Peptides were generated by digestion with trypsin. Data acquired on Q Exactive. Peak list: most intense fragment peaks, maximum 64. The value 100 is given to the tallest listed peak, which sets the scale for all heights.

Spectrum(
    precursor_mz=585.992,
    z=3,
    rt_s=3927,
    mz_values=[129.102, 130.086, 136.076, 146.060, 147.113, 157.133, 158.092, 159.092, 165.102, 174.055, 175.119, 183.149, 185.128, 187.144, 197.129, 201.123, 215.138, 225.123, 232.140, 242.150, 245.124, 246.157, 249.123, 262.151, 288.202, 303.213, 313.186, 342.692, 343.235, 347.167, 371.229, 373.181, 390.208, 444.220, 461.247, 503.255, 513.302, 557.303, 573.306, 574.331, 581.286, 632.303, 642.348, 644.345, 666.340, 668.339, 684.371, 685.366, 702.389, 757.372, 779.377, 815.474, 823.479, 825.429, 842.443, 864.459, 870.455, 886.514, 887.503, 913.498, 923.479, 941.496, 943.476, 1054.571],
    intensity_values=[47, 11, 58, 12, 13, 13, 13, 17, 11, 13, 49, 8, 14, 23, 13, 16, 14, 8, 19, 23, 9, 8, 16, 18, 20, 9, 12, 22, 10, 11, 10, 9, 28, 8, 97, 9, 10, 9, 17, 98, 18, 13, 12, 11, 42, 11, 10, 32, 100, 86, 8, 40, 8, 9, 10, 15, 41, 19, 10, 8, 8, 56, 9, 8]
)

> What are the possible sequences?
KIEAAEDIALQLAQSR
Confidence in the match: confident

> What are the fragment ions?
175.119  y1
262.151  y2
390.208  y3
461.247  y4
574.331  y5
702.389  y6
815.474  y7
886.514  y8
371.229  b3
513.302  b5
642.348  b6
757.372  b7
870.455  b8
941.496  b9
1054.571  b10
158.092  y1-NH3
245.124  y2-NH3
373.181  y3-NH3
444.220  y4-NH3
557.303  y5-NH3
685.366  y6-NH3
342.692  y6-H2O^2
923.479  b9-H2O
343.235  a3
913.498  a9
157.133  int(IA-CO)
185.128  int(IA)
242.150  int(LQ)
313.186  int(ALQ)

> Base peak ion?
m/z: 702.389 | Ion: y6 | Description: the last 6 residues (QLAQSR), charge 1+

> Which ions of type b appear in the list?
b3, b5, b6, b7, b8, b9 and b10.

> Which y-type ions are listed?
y1, y2, y3, y4, y5, y6, y7 and y8.

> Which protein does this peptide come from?
Prohibitin (DPMN_007351, A0A9D4RVY5), residues 186 to 201.